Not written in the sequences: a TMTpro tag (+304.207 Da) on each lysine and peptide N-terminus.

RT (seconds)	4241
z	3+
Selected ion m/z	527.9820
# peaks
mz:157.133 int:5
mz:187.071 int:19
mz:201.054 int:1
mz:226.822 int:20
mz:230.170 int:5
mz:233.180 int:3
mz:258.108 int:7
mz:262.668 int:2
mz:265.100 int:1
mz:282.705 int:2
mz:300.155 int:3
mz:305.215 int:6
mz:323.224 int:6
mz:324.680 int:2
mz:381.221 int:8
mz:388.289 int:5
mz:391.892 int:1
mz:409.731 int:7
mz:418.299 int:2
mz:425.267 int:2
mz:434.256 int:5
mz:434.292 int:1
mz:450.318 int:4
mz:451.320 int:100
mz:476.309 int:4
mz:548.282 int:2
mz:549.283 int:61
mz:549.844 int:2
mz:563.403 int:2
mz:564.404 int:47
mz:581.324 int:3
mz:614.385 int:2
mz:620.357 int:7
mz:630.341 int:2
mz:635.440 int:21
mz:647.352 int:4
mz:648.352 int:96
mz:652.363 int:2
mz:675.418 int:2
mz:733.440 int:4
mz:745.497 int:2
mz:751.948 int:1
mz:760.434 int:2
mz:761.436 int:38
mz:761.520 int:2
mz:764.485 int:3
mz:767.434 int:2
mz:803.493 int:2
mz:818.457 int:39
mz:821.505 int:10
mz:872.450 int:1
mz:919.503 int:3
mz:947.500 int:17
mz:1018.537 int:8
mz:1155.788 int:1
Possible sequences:
#1 EDVLGEALK (0.99)
PTMs: only the fixed ones
Elemental formula: C58[13C]14H122N12[15N]4O22
Precursor error: -1.8 ppm
Matched intensity: 82%
Bond coverage: 8 of 8
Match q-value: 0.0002
Observed mass: 1580.924 Da
Residues the ladder does not order: none
Peak annotations: 451.320 [y1], 648.352 [b3], 549.283 [b2], 564.404 [y2], 818.457 [b5], 761.436 [b4], 635.440 [y3], 187.071 [int GE], 947.500 [b6], 821.505 [y5], 1018.537 [b7], 258.108 [int GEA], 620.357 [a3], 305.215 [tag ion], 434.256 [b1], 733.440 [a4], 919.503 [a6], 300.155 [int LGE], 764.485 [y4], 803.493 [y5-H2O], 282.705 [y2++], 630.341 [b3-H2O], 434.292 [y1-NH3]

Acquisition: The sample was digested using trypsin. The instrument used was Orbitrap Fusion Lumos.